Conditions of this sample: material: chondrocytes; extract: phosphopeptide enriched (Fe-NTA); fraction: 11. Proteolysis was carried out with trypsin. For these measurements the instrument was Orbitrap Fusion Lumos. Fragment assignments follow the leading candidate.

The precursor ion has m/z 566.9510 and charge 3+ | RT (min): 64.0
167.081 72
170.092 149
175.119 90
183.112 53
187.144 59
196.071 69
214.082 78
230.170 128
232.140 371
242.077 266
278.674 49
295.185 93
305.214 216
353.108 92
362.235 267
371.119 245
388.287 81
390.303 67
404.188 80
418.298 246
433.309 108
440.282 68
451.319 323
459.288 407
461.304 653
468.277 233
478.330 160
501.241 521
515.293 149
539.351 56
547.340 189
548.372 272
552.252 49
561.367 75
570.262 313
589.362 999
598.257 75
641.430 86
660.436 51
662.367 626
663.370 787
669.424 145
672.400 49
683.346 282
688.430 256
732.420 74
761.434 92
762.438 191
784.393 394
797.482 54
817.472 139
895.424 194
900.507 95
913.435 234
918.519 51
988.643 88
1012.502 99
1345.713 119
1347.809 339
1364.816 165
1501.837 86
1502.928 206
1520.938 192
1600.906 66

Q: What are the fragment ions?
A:
y1 175.119
y2 232.140
y4 404.188
y5 501.241
b1 362.235
b2 461.304
b3 589.362
b4 688.430
b5 817.472
b6 918.519
y6-H3PO4 570.262
y7-H3PO4 683.346
y8-H3PO4 784.393
y9-H3PO4 913.435
y10-H3PO4 1012.502
b6-H2O 900.507
a2 433.309
a3 561.367
a4 660.436
intact tag 305.214

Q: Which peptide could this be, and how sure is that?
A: [+304.2071]-GVQVETIS[+79.9663]PGDGR
P(correct): 99%